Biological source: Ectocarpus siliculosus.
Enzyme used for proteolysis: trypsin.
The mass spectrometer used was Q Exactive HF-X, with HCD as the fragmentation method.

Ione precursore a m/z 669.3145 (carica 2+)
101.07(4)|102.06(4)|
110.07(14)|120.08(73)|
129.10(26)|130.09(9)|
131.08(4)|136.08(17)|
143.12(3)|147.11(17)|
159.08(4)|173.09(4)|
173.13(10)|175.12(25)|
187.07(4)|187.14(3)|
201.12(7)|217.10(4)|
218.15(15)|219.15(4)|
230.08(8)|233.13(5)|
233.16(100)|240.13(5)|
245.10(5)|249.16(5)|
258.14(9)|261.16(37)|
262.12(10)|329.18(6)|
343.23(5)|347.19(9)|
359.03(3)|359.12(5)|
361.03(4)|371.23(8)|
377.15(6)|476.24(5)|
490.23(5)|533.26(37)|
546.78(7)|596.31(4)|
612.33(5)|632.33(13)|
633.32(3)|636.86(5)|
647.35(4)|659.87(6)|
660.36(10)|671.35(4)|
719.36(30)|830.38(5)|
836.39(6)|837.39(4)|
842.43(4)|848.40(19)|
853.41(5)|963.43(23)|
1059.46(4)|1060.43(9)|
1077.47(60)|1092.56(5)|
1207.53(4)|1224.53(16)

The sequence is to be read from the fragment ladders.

The precursor at m/z 669.3145 with charge 2+ has a neutral mass of 1336.614 Da.

For the y series, read from the C-terminus and start from water plus a proton (19.018):
y1 147.11: +128.09 = K
y2 218.15: +71.04 = A
y3 347.19: +129.04 = E
y4 476.24: +129.05 = E
y5 533.26: +57.02 = G
y6 632.33: +99.07 = V
y7 719.36: +87.03 = S
y8 848.40: +129.04 = E
y9 963.43: +115.03 = D
y10 1077.47: +114.04 = N
y11 1224.53: +147.06 = F
What remains between the final y ion and the whole peptide (MH+)? 113.09 = L/I

b series from the N-terminal end, starting value H+ (1.007):
b2 261.16: +260.15 = possibly F + L/I
b4 490.23: +229.07 = possibly D + N

matched_peptide = IFNDESVGEEAK; calculated_mass = 1336.615 Da. These steps cannot tell L from I.

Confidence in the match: 99%
Interpreted peaks: 102.06: imm E; 120.08: imm F; 129.10: y1-H2O; 130.09: y1-NH3; 147.11: y1; 159.08: int. GE-CO; 187.07: int. GE; 201.12: y2-NH3; 218.15: y2; 230.08: int. ND; 233.16: a2; 261.16: b2; 262.12: int. FN; 329.18: y3-H2O; 347.19: y3; 359.12: int. NDE; 377.15: int. FND; 476.24: y4; 490.23: b4; 533.26: y5; 632.33: y6; 719.36: y7; 830.38: y8-H2O; 848.40: y8; 963.43: y9; 1059.46: y10-H2O; 1077.47: y10; 1224.53: y11